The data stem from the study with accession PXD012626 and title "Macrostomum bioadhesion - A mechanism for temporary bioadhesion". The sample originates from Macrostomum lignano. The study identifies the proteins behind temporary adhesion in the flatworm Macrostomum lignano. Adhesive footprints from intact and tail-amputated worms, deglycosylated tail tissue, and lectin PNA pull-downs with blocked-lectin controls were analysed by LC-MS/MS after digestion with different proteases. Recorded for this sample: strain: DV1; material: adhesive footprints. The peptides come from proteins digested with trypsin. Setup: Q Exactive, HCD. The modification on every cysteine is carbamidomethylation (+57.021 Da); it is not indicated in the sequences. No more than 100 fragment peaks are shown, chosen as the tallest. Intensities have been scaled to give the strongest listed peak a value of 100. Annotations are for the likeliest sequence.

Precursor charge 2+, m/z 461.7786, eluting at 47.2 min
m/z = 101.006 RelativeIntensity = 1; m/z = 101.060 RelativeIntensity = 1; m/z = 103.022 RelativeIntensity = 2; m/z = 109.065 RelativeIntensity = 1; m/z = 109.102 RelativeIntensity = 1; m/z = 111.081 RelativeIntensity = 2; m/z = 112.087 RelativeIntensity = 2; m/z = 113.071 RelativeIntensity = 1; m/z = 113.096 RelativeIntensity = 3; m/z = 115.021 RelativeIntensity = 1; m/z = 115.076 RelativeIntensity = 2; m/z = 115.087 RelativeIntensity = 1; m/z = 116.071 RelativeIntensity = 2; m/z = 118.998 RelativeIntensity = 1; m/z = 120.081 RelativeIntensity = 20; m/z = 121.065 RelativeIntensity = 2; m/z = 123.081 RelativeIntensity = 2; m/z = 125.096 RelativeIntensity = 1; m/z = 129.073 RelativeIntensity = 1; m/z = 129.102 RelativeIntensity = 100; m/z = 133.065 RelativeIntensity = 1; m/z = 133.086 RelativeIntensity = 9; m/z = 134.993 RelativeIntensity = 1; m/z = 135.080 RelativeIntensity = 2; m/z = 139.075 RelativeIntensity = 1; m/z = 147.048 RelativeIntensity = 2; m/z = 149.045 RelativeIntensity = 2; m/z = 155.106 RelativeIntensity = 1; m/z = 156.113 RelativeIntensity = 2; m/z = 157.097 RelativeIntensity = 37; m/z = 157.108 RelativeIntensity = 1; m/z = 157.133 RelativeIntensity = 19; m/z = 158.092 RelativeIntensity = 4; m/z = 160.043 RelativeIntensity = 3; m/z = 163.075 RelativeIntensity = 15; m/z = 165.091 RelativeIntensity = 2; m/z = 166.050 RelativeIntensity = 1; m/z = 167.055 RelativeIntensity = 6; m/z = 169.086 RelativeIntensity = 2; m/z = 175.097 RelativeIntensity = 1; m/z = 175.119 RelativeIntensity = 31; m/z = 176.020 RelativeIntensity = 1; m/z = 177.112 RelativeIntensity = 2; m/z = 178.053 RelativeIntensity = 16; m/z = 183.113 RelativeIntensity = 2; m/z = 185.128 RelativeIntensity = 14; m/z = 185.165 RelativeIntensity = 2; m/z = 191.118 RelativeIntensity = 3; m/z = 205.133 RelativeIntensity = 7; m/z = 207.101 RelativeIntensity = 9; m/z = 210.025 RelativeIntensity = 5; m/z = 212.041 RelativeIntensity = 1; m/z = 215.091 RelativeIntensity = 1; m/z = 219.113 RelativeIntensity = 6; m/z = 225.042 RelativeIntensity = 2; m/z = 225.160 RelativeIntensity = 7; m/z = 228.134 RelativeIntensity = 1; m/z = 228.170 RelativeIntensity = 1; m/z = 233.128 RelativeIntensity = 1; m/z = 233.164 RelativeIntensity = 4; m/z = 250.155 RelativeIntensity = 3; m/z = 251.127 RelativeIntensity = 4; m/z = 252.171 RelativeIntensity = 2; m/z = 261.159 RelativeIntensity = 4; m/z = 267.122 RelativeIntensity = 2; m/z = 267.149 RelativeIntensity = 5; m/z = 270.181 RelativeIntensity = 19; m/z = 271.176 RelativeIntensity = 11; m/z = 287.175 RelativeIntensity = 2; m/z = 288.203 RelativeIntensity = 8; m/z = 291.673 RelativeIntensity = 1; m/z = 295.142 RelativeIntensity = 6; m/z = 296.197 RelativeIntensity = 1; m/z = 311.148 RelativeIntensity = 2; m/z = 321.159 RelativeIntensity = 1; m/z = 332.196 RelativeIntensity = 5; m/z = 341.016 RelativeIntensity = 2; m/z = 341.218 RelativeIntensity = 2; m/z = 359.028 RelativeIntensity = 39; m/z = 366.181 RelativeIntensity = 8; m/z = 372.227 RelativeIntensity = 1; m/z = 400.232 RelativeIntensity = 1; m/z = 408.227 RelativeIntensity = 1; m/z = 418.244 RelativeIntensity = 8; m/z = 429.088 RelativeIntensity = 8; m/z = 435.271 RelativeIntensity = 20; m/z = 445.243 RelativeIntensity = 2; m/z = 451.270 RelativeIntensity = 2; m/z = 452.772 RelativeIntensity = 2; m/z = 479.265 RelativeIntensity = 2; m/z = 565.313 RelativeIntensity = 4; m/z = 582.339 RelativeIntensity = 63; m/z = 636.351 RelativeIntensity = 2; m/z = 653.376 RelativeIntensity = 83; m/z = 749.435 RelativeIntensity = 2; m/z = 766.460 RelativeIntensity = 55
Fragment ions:
129.10 a2
653.38 y5
582.34 y4
766.46 y6
157.10 b2
175.12 y1
435.27 y3
120.08 F immonium
270.18 b3
157.13 internal LA-CO
185.13 internal LA
271.18 y2-NH3
366.18 internal AFF
418.24 y3-NH3
288.20 y2
295.14 internal FF
219.11 internal AF
267.15 internal FF-CO
332.20 internal LAF
233.16 internal FL-CO
261.16 internal FL
158.09 y1-NH3
565.31 y4-NH3
191.12 internal AF-CO
341.22 b4
452.77 precursor-H2O(2+)
479.27 internal LAFF
636.35 y5-NH3
749.44 y6-NH3
112.09 R-NH3 immonium
252.17 b3-H2O
408.23 internal FFL
291.67 y4(2+)
157.11 y1-H2O
Proposed peptides:
- GVLAFFLR (confidence 99%)
Modified residues: none
Elemental formula: C46H71N11O9
Precursor mass error: -1.1 ppm
Share of listed intensity explained: 73%
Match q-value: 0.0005
Protein match: VWFA domain-containing protein (BOX15_Mlig022224g1, A0A267GJ37)
Position in protein: 1891-1898
Taxon: Macrostomum lignano
Order not fixed by the main ion series: G1-V2